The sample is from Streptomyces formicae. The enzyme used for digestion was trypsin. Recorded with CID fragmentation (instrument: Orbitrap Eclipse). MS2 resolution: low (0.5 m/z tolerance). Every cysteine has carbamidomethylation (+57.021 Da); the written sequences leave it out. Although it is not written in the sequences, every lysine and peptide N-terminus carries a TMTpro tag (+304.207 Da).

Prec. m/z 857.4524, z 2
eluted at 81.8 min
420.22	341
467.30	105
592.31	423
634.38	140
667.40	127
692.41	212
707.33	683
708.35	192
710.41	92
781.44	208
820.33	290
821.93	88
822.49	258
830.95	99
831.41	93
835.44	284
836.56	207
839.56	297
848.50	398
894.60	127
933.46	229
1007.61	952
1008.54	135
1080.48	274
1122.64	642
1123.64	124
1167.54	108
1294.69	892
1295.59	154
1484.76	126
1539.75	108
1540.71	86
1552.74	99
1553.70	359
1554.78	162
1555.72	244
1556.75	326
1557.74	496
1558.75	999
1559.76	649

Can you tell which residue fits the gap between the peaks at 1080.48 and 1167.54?
The spacing comes out at 87.06. That corresponds to serine (S), residue mass 87.03.

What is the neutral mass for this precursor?
1712.890 Da, which is the difference m/z − 1.00728 multiplied by 2.

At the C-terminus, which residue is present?
Arginine [R].

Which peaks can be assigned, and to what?
b1 = 420.22, b3 = 592.31, y6 = 634.38, b4 = 707.33, b4 isotope = 708.35, y7 = 781.44, b5 = 820.33, precursor-H2O++ = 848.50, y8 = 894.60, b6 = 933.46, y9 = 1007.61, y9 isotope = 1008.54, b7 = 1080.48, y10 = 1122.64, y10 isotope = 1123.64, b8 = 1167.54, y12 = 1294.69, y12 isotope = 1295.59, b12 = 1539.75, b12 isotope = 1540.71

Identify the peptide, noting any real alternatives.
1) DGDDLLFSTTIGR (0.99)